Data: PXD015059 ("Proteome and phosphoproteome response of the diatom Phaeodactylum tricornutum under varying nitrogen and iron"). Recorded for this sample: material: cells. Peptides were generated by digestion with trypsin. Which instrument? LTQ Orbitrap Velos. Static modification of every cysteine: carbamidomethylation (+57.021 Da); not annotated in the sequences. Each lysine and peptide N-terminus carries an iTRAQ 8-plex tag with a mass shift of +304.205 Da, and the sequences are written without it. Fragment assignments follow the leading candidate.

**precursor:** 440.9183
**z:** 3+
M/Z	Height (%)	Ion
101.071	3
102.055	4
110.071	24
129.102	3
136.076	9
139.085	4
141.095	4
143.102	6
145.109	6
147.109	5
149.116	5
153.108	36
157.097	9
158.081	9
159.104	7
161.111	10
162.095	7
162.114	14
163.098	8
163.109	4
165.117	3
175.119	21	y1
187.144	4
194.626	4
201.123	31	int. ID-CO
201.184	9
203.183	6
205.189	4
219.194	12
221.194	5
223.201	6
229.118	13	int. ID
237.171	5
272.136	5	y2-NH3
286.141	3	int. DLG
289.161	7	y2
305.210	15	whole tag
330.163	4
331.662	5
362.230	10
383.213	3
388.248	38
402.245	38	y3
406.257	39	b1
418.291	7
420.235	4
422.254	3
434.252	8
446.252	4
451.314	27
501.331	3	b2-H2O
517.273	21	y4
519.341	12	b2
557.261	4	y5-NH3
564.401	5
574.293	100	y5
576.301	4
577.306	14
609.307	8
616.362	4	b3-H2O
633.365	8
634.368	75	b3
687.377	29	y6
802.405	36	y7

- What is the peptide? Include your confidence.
  TIDLGDLNR (confident)